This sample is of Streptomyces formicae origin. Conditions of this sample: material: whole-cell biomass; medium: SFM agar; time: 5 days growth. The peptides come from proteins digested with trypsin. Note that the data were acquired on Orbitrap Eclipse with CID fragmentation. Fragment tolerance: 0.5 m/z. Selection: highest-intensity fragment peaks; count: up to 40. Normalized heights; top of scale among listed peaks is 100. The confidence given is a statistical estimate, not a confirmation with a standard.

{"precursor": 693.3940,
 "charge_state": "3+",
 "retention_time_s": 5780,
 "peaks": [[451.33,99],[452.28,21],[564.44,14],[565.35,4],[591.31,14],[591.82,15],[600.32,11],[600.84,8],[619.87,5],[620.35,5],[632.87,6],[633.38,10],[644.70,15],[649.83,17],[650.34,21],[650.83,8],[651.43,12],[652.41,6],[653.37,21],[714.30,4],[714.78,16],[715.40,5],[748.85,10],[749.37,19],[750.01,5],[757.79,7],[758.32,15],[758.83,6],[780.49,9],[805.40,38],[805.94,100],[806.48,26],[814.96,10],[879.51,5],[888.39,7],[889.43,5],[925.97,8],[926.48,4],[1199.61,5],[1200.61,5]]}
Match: [TMTpro]-SFSDFPTIVESIK[TMTpro] (very strong, 99%)
PTMs: a TMTpro tag on the N-terminus and a TMTpro tag on K13
Elemental formula: C84[13C]14H154N16[15N]4O28
Bonds covered: 6 of 12
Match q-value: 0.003
Source protein: Hydrolase in cluster with formaldehyde/S-nitrosomycothiol reductase MscR (KY5_7791, A0A291QM78)
Identified fragments:
451.33,y1
805.40,b12-18(2+)
452.28,y1+i
650.34,b9(2+)
714.78,b10(2+)
758.32,b11(2+)
564.44,y2
591.31,b8-18(2+)
651.43,y3
600.32,b8(2+)
633.38,y3-18
748.85,b11-18(2+)
780.49,y4
888.39,b5
652.41,y3+i
879.51,y5
1199.61,b8
889.43,b5+i
565.35,y2+i